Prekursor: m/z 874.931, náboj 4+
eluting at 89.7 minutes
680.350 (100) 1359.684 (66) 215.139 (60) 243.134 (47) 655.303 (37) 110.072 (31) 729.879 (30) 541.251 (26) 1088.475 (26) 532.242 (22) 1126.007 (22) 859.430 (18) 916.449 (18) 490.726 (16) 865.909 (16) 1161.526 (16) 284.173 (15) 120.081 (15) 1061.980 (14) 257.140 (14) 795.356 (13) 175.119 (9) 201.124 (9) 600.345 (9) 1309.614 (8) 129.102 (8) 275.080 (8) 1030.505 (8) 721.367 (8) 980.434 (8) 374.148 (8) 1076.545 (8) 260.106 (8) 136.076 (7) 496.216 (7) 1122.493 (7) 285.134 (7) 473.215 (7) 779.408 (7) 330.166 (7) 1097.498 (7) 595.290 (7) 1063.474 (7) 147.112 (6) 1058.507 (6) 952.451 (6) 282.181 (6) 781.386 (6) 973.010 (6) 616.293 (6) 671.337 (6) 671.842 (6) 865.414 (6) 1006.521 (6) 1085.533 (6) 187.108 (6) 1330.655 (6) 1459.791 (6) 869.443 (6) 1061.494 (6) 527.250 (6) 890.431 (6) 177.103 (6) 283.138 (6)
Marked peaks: 110.072 -> imm H | 129.102 -> y1-H2O | 147.112 -> y1 | 201.124 -> int(VT) | 215.139 -> a2 | 243.134 -> b2 | 260.106 -> int(C[+57.0215]V) | 275.080 -> int(NC[+57.0215]) | 283.138 -> int(PGQ) | 284.173 -> y2 | 330.166 -> int(TLD) | 374.148 -> int(NC[+57.0215]V) | 473.215 -> int(NC[+57.0215]VV) | 496.216 -> int(PSSSH) | 671.337 -> y12-H2O^2 | 671.842 -> y12-NH3^2 | 680.350 -> y12^2 | 721.367 -> y13-NH3^2 | 729.879 -> y13^2 | 779.408 -> y14^2 | 781.386 -> y6-NH3 | 859.430 -> y15^2 | 890.431 -> b9-H2O | 916.449 -> y16^2 | 1006.521 -> y8 | 1030.505 -> y18^2 | 1359.684 -> y12
Sequence: IEPSSSHVAEGQTLDLNC[+57.0215]VVPGQAHAQVTWHK selected as M+1, moderate, 65%; or IEPSSSHVAEGQ[+0.9840]TLDLNC[+57.0215]VVPGQAHAQVTWHK, very weak, 20%
Either deamidation, or the instrument picked a heavier isotope.
Protein match: Basement membrane-specific heparan sulfate proteoglycan core protein (HSPG2, P98160)
Protein positions: 2156-2187
Taxon: Homo sapiens
Measured neutral mass: 3495.695 Da (M+1 peak)

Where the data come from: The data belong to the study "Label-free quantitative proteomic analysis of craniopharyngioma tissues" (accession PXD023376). The specimen is from Homo sapiens. Recorded for this sample: material: tumor tissue; clinical group: papillary craniopharyngioma. Proteins were subjected to digestion with trypsin. Instrument and fragmentation method: Q Exactive Plus, HCD.